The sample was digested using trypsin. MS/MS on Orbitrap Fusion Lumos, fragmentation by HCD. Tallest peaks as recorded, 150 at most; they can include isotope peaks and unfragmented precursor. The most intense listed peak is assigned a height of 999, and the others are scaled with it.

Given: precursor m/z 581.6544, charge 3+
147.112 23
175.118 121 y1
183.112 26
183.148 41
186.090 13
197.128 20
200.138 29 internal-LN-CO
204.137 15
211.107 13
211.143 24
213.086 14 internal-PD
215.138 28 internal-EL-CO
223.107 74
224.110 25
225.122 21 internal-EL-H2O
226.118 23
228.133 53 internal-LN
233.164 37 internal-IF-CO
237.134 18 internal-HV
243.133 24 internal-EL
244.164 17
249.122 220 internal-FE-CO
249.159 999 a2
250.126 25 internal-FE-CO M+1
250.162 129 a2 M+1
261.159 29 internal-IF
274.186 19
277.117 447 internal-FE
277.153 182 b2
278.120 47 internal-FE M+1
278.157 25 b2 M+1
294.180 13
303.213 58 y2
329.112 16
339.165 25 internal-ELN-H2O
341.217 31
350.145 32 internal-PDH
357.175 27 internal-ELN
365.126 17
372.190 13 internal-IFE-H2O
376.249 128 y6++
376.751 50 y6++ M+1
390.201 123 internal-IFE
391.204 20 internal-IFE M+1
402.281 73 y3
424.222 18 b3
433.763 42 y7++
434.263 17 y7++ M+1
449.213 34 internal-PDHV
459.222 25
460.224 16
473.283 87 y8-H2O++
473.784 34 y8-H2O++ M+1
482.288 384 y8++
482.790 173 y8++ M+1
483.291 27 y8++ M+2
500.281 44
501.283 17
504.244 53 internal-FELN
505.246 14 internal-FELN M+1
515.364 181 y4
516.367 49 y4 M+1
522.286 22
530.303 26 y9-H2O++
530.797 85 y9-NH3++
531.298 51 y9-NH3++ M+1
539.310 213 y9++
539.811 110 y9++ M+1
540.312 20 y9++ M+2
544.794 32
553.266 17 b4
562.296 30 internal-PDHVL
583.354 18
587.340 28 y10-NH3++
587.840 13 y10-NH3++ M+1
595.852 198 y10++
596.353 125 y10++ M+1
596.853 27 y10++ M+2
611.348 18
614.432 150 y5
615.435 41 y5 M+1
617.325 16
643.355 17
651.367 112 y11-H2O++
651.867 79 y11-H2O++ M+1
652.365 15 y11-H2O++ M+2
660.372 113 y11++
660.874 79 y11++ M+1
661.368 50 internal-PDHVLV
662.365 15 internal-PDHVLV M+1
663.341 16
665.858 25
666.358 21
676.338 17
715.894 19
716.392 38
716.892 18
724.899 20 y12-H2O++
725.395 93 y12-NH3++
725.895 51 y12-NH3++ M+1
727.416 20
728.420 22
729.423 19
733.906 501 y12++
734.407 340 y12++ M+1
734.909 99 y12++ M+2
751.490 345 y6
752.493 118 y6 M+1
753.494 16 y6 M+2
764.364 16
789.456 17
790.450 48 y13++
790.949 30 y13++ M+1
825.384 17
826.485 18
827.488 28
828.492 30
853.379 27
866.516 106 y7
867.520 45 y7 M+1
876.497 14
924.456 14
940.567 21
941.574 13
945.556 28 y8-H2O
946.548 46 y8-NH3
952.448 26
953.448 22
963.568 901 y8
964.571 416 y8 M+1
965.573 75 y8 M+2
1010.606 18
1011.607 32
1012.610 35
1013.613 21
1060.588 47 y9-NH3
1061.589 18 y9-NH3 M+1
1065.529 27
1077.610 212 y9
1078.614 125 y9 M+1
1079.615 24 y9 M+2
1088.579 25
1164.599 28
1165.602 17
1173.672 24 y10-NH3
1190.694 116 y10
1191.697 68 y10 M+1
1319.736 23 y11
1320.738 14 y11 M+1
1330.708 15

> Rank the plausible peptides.
YIFELNPDHVLVKR
Probability correct: 0.99

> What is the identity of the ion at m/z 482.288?
The ion at m/z 482.288 is y8++, corresponding to the last 8 residues (PDHVLVKR), charge 2+.

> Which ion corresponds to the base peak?
m/z 249.159 = a2; the first 2 residues (YI), charge 1+, minus CO.

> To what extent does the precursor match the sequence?
The m/z calculates to 581.6578, so the error is -5.8 ppm.